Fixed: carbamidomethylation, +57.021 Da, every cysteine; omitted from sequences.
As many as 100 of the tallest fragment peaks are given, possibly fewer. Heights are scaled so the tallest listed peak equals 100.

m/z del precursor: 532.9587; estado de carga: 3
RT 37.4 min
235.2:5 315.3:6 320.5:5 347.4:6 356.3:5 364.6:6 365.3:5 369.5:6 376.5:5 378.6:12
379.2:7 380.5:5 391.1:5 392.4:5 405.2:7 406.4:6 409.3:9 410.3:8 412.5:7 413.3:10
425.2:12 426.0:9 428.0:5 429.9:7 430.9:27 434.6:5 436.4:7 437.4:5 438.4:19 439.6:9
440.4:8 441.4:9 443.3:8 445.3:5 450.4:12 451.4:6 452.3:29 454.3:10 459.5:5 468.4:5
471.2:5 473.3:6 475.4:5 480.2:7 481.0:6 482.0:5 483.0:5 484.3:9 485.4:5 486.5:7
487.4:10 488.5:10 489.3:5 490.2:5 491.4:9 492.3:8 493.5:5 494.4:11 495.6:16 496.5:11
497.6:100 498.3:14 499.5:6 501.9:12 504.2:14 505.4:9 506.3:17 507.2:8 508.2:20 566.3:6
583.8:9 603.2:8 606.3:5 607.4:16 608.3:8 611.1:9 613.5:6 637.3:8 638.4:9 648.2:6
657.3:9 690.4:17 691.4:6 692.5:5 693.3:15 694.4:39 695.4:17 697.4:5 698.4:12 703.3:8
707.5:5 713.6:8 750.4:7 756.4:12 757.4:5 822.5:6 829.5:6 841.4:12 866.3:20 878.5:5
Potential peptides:
- K[Label:2H(4)]DHSGQVFSVVSNGK[Label:2H(4)], 99%
Modifications: a SILAC label on K1 and a SILAC label on K15
Mass error: +2.2 ppm
Protein match: Thrombospondin-1 (THBS1, P07996)
Position in protein: 110-124
Organism: Homo sapiens
Neutral mass: 1595.854 Da
Order taken from the database: K1-Q6, N13-K15
Peak identities: b_7^2+ 378.6 | y_4 409.3 | b_8-18^2+ 443.3 | b_8^2+ 452.3 | y_5 508.2 | y_6 607.4 | b_12^2+ 638.4 | b_6 657.3 | y_7 694.4 | b_7 756.4 | b_7 isotope 757.4 | y_8 841.4

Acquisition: The biological material was derived from Homo sapiens. Recorded for this sample: strain: RPE-1; material: cell lysate; extract: GFP nanotrap immunoprecipitation; silac channels: GFP (light), GFP-SNX3 (medium), GFP-SNX12 (heavy). Protease for the digest: trypsin. Which instrument and fragmentation? LTQ Orbitrap Velos and CID. Fragment m/z values are accurate only to about 0.5.